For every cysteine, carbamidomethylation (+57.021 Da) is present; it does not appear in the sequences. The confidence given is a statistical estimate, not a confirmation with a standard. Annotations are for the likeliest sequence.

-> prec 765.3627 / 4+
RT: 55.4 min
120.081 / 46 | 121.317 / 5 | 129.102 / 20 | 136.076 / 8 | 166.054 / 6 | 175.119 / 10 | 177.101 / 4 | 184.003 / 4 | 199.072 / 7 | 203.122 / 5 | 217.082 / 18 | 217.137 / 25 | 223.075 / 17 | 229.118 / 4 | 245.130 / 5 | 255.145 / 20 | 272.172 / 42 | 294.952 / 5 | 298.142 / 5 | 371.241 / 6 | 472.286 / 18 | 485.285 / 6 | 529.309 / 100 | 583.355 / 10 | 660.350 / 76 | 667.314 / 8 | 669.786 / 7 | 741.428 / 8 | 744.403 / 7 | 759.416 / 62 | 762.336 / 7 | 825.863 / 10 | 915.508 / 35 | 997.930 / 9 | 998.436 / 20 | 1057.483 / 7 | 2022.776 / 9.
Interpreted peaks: y1 +R 175.119; y2 +P 272.172; y3 +V 371.241; y4 +T 472.286; y5 +G 529.309; y6 +M 660.350; y7 +V 759.416; y9 +GV 915.508; b2 +ML 245.130; y2-17 255.145; a2 217.137; internal SE-18 199.072; internal SE 217.082; internal DL 229.118; immonium F 120.081; immonium Y 136.076
Hits: {"MLSELKDEYDDLAESEQFGVVMGTVPR": "fairly high"}
Mods: none
Monoisotopic mass: 3057.4311 Da
Mass error: -3.1 ppm
Cleavages seen: 9 of 26
Source protein: Protein diaphanous homolog 1 (DIAPH1, O60610)
Residues: 906-932
Order taken from the database: M1-L2, S3-F18, G19-V20

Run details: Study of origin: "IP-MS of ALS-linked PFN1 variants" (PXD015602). The sample derives from Homo sapiens. The proteins had been digested by trypsin. Instrument used: Q Exactive. Fragmentation used: HCD.